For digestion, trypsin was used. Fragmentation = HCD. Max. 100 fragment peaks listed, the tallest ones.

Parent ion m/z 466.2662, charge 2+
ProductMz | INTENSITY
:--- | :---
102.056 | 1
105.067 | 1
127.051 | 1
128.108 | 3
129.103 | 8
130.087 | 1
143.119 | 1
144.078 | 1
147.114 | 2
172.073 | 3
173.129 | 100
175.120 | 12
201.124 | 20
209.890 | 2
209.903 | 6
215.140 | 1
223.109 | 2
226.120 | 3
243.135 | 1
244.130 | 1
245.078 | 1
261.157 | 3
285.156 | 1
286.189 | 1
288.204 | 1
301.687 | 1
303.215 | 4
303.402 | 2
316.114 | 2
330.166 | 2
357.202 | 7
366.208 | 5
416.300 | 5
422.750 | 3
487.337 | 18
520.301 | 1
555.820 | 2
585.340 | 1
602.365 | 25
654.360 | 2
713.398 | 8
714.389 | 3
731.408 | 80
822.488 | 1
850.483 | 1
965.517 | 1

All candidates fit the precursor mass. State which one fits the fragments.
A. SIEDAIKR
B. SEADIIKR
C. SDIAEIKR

Option A, SIEDAIKR.

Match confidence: highly likely
Annotation: 102.056 immonium E, 173.129 a2, 175.120 y1, 201.124 b2, 215.140 internal IE-CO, 243.135 internal IE, 245.078 internal ED, 286.189 y2-NH3, 301.687 y5++, 303.215 y2, 316.114 internal EDA, 330.166 b3, 357.202 y6-H2O++, 366.208 y6++, 416.300 y3, 422.750 y7++, 487.337 y4, 585.340 y5-NH3, 602.365 y5, 713.398 y6-H2O, 731.408 y6